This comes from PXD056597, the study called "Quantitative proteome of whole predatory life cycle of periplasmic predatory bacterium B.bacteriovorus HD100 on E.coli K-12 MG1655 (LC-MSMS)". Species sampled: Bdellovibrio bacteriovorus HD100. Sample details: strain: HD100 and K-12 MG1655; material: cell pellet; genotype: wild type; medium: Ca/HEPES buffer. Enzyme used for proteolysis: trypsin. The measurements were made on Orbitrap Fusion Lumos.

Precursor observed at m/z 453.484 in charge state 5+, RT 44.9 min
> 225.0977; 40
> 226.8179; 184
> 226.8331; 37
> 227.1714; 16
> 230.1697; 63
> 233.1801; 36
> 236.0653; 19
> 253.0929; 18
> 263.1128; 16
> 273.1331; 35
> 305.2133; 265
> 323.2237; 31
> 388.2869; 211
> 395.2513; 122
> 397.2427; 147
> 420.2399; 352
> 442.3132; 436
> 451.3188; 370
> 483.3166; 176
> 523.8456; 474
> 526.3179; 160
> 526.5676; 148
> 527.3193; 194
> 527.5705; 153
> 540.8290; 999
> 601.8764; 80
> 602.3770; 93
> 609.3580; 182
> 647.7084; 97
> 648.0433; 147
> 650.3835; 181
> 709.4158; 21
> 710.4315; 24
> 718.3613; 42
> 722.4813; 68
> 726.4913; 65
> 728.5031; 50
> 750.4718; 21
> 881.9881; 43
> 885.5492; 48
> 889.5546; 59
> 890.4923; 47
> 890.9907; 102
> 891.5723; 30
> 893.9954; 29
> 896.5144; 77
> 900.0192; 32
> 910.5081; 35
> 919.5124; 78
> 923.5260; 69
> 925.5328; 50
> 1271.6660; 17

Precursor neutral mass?
Computed: 2262.384 Da. Method: (m/z − 1.00728) × 5.

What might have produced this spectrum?
[TMTpro]-DLK[TMTpro]DHYK[TMTpro]K[TMTpro] (confident, 99%)

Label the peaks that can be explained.
225.0977 [internal-DH-28] | 253.0929 [internal-DH] | 305.2133 [cleaved tag] | 395.2513 [y4(3+)] | 420.2399 [b1] | 442.3132 [y2(2+)] | 451.3188 [y1] | 483.3166 [b3(2+)] | 523.8456 [y3(2+)] | 540.8290 [b4(2+)] | 609.3580 [b5(2+)]

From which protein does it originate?
Glucokinase (glk, Q6MNM4), residues 276 to 283.

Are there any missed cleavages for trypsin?
Missed after K3 and K7; count 2.

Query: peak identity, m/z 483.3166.
Assignment for m/z 483.3166: b3(2+), i.e. the first 3 residues (DLK), charge 2+.